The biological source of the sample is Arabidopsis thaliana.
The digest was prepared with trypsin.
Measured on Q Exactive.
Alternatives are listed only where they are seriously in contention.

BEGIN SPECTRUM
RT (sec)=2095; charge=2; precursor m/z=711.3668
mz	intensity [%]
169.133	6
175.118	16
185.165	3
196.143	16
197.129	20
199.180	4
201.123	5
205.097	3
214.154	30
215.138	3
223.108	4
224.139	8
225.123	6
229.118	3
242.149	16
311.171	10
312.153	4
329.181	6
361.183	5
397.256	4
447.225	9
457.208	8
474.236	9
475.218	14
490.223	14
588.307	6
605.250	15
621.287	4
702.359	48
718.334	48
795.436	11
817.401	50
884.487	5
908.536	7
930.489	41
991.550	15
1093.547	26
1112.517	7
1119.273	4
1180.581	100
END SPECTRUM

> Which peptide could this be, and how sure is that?
QISYLVLDEADR, 0.99

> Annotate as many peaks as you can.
{"y1": 175.12, "internal IS": 201.12, "a2": 214.15, "b2-18": 224.14, "b2-17": 225.12, "internal LD": 229.12, "b2": 242.15, "b3-18": 311.17, "b3-17": 312.15, "b3": 329.18, "y3": 361.18, "b4-18": 474.24, "b4-17": 475.22, "y4": 490.22, "y5": 605.25, "parent-18(2+)": 702.36, "y6": 718.33, "y7": 817.40, "y8": 930.49, "y9": 1093.55, "y10": 1180.58}

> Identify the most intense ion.
The peak at m/z 1180.581 is assigned to y10, which represents the last 10 residues (SYLVLDEADR), charge 1+.